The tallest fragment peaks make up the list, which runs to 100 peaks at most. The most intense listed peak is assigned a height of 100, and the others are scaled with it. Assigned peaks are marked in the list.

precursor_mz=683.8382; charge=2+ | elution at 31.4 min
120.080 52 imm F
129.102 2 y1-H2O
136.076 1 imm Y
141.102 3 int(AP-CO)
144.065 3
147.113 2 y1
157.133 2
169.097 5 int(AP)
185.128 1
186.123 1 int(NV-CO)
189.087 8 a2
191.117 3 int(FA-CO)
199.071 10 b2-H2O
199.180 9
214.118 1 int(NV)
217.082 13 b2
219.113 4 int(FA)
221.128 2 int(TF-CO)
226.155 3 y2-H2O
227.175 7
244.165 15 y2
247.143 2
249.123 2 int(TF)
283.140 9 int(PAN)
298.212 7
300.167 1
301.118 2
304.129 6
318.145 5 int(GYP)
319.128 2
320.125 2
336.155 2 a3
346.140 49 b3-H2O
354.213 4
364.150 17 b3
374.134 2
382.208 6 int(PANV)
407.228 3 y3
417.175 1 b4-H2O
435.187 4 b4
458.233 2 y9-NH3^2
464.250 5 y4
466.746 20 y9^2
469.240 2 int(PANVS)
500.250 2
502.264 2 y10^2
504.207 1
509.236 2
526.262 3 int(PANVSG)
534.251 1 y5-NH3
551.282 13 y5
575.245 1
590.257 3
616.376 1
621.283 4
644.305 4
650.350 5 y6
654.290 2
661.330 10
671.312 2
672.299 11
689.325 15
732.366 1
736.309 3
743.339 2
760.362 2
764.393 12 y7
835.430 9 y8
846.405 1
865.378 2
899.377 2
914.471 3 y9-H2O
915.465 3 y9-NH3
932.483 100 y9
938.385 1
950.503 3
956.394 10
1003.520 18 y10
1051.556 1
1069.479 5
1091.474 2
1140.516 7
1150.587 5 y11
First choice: DTFAPANVSGYPK 99%
Calculated monoisotopic mass: 1365.6565 Da; Matched intensity: 74%; Backbone bonds with an ion: 11 of 12; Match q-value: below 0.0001; Taxon: Flavobacterium johnsoniae; Measured neutral mass: 1365.662 Da
Probable second peptide in the scan: LIALGYDSGSADGK, 2+, precursor 683.84. Ions: 227.175 (b2), 298.212 (b3), 621.283 (y7), 736.309 (y8), 899.377 (y9), 956.394 (y10), 1069.479 (y11), 1140.516 (y12)

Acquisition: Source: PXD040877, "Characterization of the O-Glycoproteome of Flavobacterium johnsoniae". The specimen is from Flavobacterium johnsoniae UW101. For digestion, trypsin was used. The data come from Orbitrap Fusion Lumos.